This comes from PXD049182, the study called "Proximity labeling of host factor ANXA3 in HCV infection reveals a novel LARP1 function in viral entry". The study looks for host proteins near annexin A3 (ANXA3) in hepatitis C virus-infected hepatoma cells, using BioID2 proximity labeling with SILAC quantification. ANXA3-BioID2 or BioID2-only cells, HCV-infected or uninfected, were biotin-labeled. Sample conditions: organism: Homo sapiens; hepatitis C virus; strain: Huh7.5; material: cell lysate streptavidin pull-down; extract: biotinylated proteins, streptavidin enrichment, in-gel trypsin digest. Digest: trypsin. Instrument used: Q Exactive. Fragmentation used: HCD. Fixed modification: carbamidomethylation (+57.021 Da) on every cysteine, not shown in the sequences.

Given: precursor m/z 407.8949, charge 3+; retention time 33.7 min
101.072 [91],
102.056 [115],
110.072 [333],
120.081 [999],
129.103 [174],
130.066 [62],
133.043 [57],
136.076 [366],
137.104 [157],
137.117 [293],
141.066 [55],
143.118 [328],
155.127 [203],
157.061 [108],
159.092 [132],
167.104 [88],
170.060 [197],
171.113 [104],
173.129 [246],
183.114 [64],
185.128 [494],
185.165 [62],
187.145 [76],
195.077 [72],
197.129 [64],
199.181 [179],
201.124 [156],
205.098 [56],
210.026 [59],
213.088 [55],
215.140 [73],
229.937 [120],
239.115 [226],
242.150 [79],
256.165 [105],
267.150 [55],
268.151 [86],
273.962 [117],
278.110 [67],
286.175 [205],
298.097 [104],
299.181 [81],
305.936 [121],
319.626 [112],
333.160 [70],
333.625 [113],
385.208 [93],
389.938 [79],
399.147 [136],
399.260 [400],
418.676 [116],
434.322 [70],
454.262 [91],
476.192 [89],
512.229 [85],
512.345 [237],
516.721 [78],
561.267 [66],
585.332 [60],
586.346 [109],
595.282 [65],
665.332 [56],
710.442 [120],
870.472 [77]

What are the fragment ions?
185.128: y1, 399.260: y3, 110.072: Imm-H, 512.345: y4, 286.175: y2, 399.147: int THC, 710.442: y6, 512.229: b4, 870.472: y7, 187.145: a2, 215.140: b2, 197.129: b2-H2O, 133.043: Imm-C(cam)

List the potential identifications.
ITHCPTLLTR[+10.0083]
Conf.: almost certain, 99%
Alternatives: none in contention

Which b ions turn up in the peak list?
b2 and b4.

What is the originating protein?
Structural maintenance of chromosomes flexible hinge domain-containing protein 1 (SMCHD1, A6NHR9, Homo sapiens), residues 1853 to 1862.

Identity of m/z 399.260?
The m/z 399.260 peak is y3, meaning the last 3 residues (LTR), charge 1+.

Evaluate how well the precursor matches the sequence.
Compared with the calculated m/z (407.8931), the error amounts to +4.4 ppm.